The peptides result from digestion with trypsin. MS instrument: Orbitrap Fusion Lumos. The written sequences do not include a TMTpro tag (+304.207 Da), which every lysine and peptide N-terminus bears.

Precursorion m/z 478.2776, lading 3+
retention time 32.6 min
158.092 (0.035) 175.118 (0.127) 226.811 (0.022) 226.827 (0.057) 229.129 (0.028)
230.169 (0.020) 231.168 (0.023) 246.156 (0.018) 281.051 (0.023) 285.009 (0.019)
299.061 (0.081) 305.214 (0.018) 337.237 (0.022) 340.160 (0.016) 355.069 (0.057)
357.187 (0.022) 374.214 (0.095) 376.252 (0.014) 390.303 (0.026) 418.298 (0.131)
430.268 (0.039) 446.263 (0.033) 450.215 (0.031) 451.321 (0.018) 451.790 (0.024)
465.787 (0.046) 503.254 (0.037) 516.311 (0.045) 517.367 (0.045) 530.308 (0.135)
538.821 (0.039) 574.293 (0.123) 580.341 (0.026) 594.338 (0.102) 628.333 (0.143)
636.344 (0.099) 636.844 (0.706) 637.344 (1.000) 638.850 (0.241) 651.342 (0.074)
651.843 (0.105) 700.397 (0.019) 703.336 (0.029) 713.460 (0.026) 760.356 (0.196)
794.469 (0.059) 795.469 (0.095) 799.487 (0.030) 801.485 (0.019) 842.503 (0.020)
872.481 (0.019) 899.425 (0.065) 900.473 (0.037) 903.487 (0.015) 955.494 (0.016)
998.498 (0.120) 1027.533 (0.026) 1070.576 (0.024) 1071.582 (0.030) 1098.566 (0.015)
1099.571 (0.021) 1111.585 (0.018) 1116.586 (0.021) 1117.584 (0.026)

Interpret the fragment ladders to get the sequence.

Precursor (3+) at m/z 478.2776: neutral mass 1431.811 Da.

From the C-terminus, the y series, with water plus one proton (19.018) as its origin:
y1 175.118: +156.100 = R
y2 246.156: +71.038 = A
y3 374.214: +128.058 = Q
y4 503.254: +129.040 = E
y5 574.293: +71.039 = A
y6 703.336: +129.043 = E
y7 760.356: +57.020 = G
Final y -> MH+: 672.46 = unidentified residues

Start at 1.007 (a proton) and follow the b series from the N-terminus:
b1 418.298: +417.291 = L/I with the terminal +304.21
b2 517.367: +99.069 = V

Joining the ladders at b 517.367 and y 760.356: 156.10 = R

For the matched peptide, IVRGEAEQAR, the calculated mass is 1431.812 Da. The mass differences alone cannot distinguish L from I.

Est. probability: 99%
Interpreted peaks: 175.12 -> y1, 246.16 -> y2, 374.21 -> y3, 503.25 -> y4, 574.29 -> y5, 703.34 -> y6, 760.36 -> y7, 418.30 -> b1, 517.37 -> b2, 337.24 -> b3++, 430.27 -> b5++, 465.79 -> b6++, 530.31 -> b7++, 594.34 -> b8++, 158.09 -> y1-NH3, 229.13 -> y2-NH3, 357.19 -> y3-NH3, 899.43 -> y8-NH3, 450.22 -> y8-NH3++, 998.50 -> y9-NH3, 713.46 -> b4-NH3, 842.50 -> b5-NH3, 390.30 -> a1, 305.21 -> intact tag